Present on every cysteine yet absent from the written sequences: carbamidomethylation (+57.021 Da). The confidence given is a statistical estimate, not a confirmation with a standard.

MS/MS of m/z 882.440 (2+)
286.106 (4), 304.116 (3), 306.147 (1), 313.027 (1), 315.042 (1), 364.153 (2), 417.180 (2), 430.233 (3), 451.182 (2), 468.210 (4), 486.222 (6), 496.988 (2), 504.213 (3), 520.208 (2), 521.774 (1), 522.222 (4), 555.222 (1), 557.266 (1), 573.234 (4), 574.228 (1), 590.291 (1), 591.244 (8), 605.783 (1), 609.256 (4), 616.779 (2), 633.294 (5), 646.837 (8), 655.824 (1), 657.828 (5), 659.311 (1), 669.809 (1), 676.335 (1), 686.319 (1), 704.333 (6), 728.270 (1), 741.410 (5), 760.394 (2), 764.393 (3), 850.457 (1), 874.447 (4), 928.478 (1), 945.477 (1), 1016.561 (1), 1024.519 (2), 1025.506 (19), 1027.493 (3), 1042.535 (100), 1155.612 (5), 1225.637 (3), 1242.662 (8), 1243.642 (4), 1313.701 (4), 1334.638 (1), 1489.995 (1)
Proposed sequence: SSEFASIPANSSRPLSN (99%)
Molecular formula: C74H118N22O28 | Monoisotopic mass: 1762.8486 Da | Explained intensity: 74% | Protein: G2 and S phase-expressed protein 1 (GTSE1, Q9NYZ3) | Location: 353-369 | Organism: Homo sapiens | Precursor neutral mass: 1762.865 Da | Order not fixed by the main ion series: S1-E3, S11-R13, P14-N17
Fragment assignments: 1042.535 [y10], 1025.506 [y10-NH3], 1242.662 [y12], 591.244 [b6-H2O], 704.333 [b7-H2O], 1155.612 [y11], 286.106 [b3-H2O], 1313.701 [y13], 522.222 [b5], 609.256 [b6], 874.447 [y8], 764.393 [b15-NH3 2+], 504.213 [b5-H2O], 304.116 [b3], 430.233 [y4], 1225.637 [y12-NH3], 364.153 [SEF internal], 451.182 [b4], 760.394 [y7], 1024.519 [y10-H2O], 521.774 [y10 2+], 945.477 [y9], 1334.638 [b13], 659.311 [b13-NH3 2+], 306.147 [FAS internal]

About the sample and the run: The sample comes from Homo sapiens. Method used for fragmentation: HCD.